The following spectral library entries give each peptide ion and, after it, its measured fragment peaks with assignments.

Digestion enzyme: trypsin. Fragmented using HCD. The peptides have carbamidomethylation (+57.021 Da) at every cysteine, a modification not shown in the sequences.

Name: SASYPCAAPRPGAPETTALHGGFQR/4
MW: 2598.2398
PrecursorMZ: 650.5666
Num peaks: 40
110.072 219 imm H
129.102 180
131.082 669 a2
136.076 704 imm Y
159.077 488 b2
175.118 179 y1
213.966 543
223.108 572
228.098 346 b3-H2O
228.134 148
230.095 178 internal PC-CO
246.108 384 b3
258.091 203 internal PC
261.156 171
277.118 134
310.176 161
351.177 385 y6²⁺
363.166 160
374.240 124
548.526 271
548.777 277
559.319 162
564.289 805 y5
586.319 170
617.339 133
645.672 197
698.683 244 y20³⁺
701.347 807 y6
725.363 179
731.031 999 y21³⁺
814.430 264 y7
830.418 147
885.467 147 y8
896.466 250 y17²⁺
931.982 183 y18²⁺
967.501 406 y19²⁺
1047.517 251 y20²⁺
1048.018 398 y20²⁺ 13C
1073.497 166
1096.042 213 y21²⁺
Reliability: very strong

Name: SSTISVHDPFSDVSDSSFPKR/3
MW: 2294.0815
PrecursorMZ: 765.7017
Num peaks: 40
120.081 242 imm F
129.102 150
136.076 139
159.092 127
175.119 296 y1
210.087 125
242.150 143
253.093 190 internal HD
258.109 306 b3-H2O
302.118 270
345.159 261
371.192 157 b4-H2O
400.267 200 y3
439.193 181 internal SVHD
462.234 141 y8²⁺
497.284 145
721.402 350 y6
753.489 169
827.391 240 b8
836.427 352 y7
842.784 129
860.901 142 y15²⁺
869.121 175
874.466 252
874.798 999
885.374 182
895.795 163
896.131 727
923.457 759 y8
930.825 156
952.158 181
953.949 145 y17²⁺
1022.522 159 y9
1046.531 138
1160.570 165
1224.582 145 y11
1273.570 166 b12
1288.655 167
1468.696 129 y13
1469.712 165
Reliability: very strong

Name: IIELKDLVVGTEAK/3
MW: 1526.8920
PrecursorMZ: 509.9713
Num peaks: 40
110.072 115
120.081 251
129.103 854 y1-H2O
130.086 61 y1-NH3
136.076 106
147.113 205 y1
169.097 132
175.119 222
190.054 129
199.181 999 a2
200.139 82 y2-H2O
201.124 131 y2-NH3
215.140 204 internal IE-CO
218.150 402 y2
227.176 290 b2
242.186 150 internal LK
243.134 216 internal IE
244.129 96 y5-H2O²⁺
303.658 83
329.183 114 y3-H2O
356.218 181 b3
357.214 149 internal LKD
448.240 140 y4
456.282 118 internal KDLV
468.245 210
486.255 113 internal ELKD
487.253 121 y5-H2O
505.262 871 y5
581.330 107
599.342 154
604.331 881 y6
642.365 183 y12-H2O²⁺
703.396 317 y7
707.911 104 y13²⁺
712.427 192 b6
816.485 203 y8
825.510 176 b7
931.511 355 y9
1036.573 221
1059.601 106 y10
Reliability: very strong